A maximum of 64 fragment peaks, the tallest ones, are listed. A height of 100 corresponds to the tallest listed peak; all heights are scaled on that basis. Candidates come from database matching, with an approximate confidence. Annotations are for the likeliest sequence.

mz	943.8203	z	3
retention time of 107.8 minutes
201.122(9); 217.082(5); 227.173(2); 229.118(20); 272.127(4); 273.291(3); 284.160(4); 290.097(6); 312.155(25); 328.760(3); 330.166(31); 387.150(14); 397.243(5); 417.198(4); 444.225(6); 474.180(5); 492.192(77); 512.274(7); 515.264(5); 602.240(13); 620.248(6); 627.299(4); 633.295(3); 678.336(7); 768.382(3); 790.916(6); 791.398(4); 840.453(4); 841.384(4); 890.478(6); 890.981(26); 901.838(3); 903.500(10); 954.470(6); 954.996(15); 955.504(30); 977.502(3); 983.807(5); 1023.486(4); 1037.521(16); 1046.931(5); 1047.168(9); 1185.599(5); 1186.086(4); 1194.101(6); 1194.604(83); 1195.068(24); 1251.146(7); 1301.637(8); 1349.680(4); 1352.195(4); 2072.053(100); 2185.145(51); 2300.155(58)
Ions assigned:
890.478 → y15²⁺
954.996 → y16²⁺ +E
2072.053 → y17 +Y
2185.145 → y18 +L
2300.155 → y19 +D
1194.101 → y20²⁺ +S
229.118 → b2 +LD
330.166 → b3 +T
1185.599 → y20-NH3²⁺
1349.680 → y23-H2O²⁺
312.155 → b3-H2O
512.274 → b5-H2O
627.299 → b6-H2O
201.122 → a2
217.082 → internal DT
417.198 → internal DTLS
955.504 → y16²⁺ iso1
Top candidate: LDTLSDLYETVTITQAVIFC[Carbamidomethyl]NTRR, probability 0.90
Modified residues: carbamidomethylation on C20
Theoretical neutral mass: 2828.4378 Da
Mass error: +0.4 ppm
Share of listed intensity explained: 49%
Cleavages seen: 8 of 23
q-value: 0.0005
Taxon: Sordaria macrospora
Precursor neutral mass: 2828.439 Da

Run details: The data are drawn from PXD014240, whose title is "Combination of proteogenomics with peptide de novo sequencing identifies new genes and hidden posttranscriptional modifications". The sample was obtained from Sordaria macrospora. Sample details: strain: R19027 (wild type); genotype: wild type; genome: PRJNA391581; material: mycelium; time: 7 days; medium: BMM liquid medium; method: trypsin digestion, pH 8. Proteins were digested with trypsin.